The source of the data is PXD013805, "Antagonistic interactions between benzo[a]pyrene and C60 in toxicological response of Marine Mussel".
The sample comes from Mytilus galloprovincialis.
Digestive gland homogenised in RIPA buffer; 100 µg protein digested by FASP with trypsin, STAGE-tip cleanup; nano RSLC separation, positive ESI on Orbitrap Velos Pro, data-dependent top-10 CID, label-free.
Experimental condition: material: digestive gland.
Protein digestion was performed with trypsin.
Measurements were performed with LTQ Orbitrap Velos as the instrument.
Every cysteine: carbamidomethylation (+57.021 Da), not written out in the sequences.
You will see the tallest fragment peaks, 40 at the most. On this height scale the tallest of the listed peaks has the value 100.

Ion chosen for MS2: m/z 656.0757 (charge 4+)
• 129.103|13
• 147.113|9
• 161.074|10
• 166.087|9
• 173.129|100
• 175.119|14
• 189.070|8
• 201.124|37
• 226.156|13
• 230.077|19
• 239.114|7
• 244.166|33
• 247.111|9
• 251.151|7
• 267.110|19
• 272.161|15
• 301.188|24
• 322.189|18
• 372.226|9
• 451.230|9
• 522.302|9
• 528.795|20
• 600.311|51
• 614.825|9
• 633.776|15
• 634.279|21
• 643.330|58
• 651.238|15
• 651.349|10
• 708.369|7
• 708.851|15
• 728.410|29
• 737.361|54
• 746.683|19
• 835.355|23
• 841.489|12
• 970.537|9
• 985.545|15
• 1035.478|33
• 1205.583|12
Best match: SIAIHEGPDDLGMGGDAGSLKGGNAGPK
Match probability: 99%
Next best: none in contention
PTMs: none
Molecular formula: C109H177N33O40S
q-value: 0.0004
Observed mass: 2620.274 Da
Order not shown by the fragments: S1-I2, I4-H5, P8-D10, G15-D16, G18-S19, G22-N24
Annotated peaks:
• 129.103|13 (y1-H2O)
• 147.113|9 (y1)
• 161.074|10 (internal-GM-CO)
• 166.087|9 (?)
• 173.129|100 (a2)
• 175.119|14 (?)
• 189.070|8 (internal-GM)
• 201.124|37 (b2)
• 226.156|13 (y2-H2O)
• 230.077|19 (internal-GGD)
• 239.114|7 (internal-HE-CO)
• 244.166|33 (y2)
• 247.111|9 (?)
• 251.151|7 (internal-IH)
• 267.110|19 (internal-HE)
• 272.161|15 (b3)
• 301.188|24 (y3)
• 322.189|18 (internal-AIH)
• 372.226|9 (y4)
• 451.230|9 (internal-AIHE)
• 522.302|9 (b5)
• 528.795|20 (y12++)
• 600.311|51 (y7)
• 614.825|9 (y14++)
• 633.776|15 (?)
• 634.279|21 (?)
• 643.330|58 (y15++)
• 651.238|15 (?)
• 651.349|10 (b6)
• 708.369|7 (b7)
• 708.851|15 (y16++)
• 728.410|29 (y8)
• 737.361|54 (y17++)
• 746.683|19 (?)
• 835.355|23 (?)
• 841.489|12 (y9)
• 970.537|9 (?)
• 985.545|15 (y11)
• 1035.478|33 (b10)
• 1205.583|12 (b12)